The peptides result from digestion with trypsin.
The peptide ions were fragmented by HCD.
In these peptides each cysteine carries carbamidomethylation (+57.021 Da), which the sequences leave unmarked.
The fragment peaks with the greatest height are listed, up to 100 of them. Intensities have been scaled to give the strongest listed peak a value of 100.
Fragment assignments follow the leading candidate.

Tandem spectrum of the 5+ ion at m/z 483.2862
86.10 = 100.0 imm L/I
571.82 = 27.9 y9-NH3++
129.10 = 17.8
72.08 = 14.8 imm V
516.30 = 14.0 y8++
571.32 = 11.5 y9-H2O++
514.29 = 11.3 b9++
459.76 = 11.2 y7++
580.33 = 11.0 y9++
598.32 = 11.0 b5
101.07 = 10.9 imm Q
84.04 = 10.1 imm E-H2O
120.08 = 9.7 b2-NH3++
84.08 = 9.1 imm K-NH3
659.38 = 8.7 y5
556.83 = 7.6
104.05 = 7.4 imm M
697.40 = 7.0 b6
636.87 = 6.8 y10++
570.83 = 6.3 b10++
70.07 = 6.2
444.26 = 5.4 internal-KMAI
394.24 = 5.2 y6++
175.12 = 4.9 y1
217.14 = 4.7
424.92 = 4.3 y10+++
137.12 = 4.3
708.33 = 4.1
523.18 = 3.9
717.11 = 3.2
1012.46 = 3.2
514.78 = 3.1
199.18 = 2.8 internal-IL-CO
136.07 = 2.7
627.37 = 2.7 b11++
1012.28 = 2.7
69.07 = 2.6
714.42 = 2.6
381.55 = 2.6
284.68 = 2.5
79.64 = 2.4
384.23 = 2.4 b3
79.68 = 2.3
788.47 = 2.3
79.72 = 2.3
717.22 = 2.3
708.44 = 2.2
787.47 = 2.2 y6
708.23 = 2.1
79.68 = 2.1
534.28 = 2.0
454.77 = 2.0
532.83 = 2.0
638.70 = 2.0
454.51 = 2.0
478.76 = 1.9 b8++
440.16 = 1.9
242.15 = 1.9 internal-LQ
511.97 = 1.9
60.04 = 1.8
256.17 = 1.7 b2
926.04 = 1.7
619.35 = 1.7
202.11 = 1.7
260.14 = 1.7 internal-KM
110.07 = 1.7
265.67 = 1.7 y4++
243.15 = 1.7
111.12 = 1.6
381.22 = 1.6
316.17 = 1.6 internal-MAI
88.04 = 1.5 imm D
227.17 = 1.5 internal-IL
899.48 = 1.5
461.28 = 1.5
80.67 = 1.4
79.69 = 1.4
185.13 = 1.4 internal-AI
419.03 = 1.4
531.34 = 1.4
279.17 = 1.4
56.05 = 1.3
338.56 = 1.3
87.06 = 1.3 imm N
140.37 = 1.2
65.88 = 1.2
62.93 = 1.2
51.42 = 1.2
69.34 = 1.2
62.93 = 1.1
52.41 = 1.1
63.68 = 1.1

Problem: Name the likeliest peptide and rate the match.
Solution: RVQVDVKMAILQIMKELNKR (confidence 99%)

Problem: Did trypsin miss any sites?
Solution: 4, located after R1, K7, K15 and K19.